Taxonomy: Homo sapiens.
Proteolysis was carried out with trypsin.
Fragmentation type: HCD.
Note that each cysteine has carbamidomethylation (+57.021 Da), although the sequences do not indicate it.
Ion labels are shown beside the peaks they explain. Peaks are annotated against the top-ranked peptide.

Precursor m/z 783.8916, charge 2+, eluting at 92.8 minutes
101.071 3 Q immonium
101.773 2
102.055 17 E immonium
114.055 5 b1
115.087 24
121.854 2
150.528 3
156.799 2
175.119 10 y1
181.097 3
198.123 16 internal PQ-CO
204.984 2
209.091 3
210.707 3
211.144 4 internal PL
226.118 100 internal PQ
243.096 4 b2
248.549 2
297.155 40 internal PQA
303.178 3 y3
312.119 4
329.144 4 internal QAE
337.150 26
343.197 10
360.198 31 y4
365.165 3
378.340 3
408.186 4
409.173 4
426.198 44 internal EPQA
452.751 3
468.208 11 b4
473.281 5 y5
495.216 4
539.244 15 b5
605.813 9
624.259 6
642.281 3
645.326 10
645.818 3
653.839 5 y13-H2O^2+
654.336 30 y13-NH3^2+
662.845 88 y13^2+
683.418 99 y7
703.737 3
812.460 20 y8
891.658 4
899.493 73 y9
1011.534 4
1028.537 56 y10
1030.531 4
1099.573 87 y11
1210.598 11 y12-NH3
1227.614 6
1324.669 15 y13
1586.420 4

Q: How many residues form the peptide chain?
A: Number of residues: 15.

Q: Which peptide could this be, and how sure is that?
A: (ac)-AEPQAESEPLLGGAR
How sure: 99%
Runners-up: none in contention

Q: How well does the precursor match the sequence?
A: Expected m/z 783.8916; deviation +0.1 ppm.

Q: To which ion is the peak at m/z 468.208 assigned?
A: m/z 468.208 is identified as b4, representing the first 4 residues (AEPQ), charge 1+.